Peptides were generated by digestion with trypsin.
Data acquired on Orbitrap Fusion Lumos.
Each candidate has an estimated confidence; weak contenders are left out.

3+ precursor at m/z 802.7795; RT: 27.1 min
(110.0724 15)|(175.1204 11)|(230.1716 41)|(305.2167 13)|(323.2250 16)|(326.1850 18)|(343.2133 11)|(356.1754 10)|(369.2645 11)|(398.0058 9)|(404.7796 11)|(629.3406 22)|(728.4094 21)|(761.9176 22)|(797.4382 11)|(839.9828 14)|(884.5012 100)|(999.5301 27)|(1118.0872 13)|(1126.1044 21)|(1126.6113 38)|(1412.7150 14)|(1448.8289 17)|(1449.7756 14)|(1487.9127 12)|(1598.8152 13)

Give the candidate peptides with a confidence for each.
1. (+304.21)-K(+304.21)AWGNNQDGVVASQPAR (prob. 0.99)

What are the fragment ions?
y_1 (175.1204); cleaved tag (305.2167); y_3-NH3 (326.1850); y_3 (343.2133); b_1^2 (369.2645); b_2^2 (404.7796); y_6 (629.3406); y_7 (728.4094); b_8^2 (761.9176); y_9 (884.5012); y_10 (999.5301)

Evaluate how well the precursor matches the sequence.
With a calculated m/z of 802.7760, the error comes to +4.4 ppm.